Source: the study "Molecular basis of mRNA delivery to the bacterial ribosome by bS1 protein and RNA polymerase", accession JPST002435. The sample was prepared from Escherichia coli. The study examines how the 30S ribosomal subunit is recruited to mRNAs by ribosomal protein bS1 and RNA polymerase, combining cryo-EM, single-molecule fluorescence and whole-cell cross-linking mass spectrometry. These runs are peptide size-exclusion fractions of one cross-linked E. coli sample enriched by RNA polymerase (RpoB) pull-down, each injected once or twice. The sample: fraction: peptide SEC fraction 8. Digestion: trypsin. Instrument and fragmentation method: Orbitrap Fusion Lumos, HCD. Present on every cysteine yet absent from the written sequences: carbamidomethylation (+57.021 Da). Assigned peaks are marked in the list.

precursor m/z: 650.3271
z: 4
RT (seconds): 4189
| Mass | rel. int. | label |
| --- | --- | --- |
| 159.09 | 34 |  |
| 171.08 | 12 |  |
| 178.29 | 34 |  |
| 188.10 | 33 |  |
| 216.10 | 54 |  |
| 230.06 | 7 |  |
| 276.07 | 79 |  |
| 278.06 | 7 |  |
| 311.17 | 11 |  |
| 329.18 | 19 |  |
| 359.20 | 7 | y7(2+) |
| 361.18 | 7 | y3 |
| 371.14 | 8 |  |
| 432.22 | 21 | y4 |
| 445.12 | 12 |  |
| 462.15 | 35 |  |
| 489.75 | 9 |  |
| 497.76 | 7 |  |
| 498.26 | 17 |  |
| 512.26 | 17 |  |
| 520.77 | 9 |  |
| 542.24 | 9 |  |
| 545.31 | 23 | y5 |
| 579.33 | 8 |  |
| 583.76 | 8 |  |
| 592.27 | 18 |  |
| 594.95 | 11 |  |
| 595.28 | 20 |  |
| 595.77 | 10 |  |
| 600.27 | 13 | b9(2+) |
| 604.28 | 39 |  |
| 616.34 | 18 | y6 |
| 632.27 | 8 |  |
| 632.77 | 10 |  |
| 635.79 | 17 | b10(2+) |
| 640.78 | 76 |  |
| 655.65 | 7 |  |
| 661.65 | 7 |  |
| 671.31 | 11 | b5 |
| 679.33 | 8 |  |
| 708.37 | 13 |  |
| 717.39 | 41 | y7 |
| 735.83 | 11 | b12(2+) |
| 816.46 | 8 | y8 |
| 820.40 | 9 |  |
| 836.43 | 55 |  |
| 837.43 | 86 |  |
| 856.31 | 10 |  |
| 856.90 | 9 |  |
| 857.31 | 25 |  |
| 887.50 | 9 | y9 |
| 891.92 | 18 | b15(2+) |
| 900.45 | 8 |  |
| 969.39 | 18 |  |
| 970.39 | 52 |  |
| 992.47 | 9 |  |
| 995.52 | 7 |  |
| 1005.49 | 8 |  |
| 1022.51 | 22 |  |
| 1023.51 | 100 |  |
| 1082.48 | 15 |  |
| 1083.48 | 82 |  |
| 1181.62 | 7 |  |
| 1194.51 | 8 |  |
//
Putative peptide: ERQEQQEQE[Methyl]AAELQAVTAIAEGR
Posterior probability: 0.25
Not ruled out: ERQEQQE[Methyl]QEAAELQAVTAIAEGR (prob. 0.25); E[Methyl]RQEQQEQEAAELQAVTAIAEGR (prob. 0.15); ERQE[Methyl]QQEQEAAELQAVTAIAEGR (prob. 0.15)